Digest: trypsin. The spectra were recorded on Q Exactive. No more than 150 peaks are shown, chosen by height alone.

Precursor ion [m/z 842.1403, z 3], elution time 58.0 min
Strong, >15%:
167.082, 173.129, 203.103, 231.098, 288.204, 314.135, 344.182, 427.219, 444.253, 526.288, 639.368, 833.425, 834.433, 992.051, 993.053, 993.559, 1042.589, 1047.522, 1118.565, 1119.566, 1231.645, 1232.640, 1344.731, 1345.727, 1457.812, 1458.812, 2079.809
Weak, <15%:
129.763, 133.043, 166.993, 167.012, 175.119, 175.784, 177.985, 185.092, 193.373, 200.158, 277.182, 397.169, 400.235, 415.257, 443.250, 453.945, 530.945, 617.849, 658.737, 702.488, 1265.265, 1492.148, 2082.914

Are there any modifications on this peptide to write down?
The answer is no.

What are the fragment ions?
175.119 y1
833.425 y6
1047.522 y8
1118.565 y9
1231.645 y10
1344.731 y11
1457.812 y12
992.051 y17 2+
231.098 b2
344.182 b3
443.250 b4
639.368 b6
203.103 a2
415.257 a4
167.082 internal-PS-H2O
185.092 internal-PS
314.135 internal-PSE
427.219 internal-PSEL
526.288 internal-PSELV
834.433 y6 M+1
1119.566 y9 M+1
1232.640 y10 M+1
1345.727 y11 M+1
1458.812 y12 M+1

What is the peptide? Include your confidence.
{"TELVVPSELVLLLAVDKWSQER": "very high, 99%"}

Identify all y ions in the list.
y1, y6, y8, y9, y10, y11, y12 and y17.

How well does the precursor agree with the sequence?
+1.7 ppm, based on a calculated m/z of 842.1389.